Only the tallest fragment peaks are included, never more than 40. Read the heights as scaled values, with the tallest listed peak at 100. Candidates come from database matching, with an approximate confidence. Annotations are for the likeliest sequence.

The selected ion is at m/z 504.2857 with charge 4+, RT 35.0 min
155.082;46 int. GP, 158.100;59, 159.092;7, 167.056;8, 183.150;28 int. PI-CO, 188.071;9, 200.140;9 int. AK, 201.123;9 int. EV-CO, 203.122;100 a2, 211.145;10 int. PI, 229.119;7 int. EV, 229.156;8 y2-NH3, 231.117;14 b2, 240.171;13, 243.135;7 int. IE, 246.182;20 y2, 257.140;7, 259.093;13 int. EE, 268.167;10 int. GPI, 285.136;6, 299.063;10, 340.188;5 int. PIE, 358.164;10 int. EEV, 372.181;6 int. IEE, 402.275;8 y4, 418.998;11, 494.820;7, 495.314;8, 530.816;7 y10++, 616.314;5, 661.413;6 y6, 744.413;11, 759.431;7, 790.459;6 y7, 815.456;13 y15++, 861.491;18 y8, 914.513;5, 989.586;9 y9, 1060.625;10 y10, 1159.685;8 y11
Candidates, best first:
* MVGPIEEVVAKAEKMGVKV	near certain
Modified residues: none
Elemental formula: C89H156N22O26S2
Monoisotopic mass: 2013.1003 Da
Share of listed intensity explained: 69%
Bonds covered: 10 of 18
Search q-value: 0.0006
Protein: ATP synthase subunit beta (atpD, A0A0K2G7Z8)
Measured neutral mass: 2013.114 Da
Order not shown by the fragments: M1-V2, G3-P4, I5-V8, K14-M15, G16-V17, K18-V19

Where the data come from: The biological source of the sample is Nitrospira moscoviensis. The sample: strain: M-1; genome: NZ_CP011801.1; material: cells; medium: NOB mineral salts medium with nitrite; setting: membrane bioreactor, steady state; extract: membrane protein fraction (DDM solubilised). Enzymatic digestion was performed using chymotrypsin. Spectra were acquired on Q Exactive.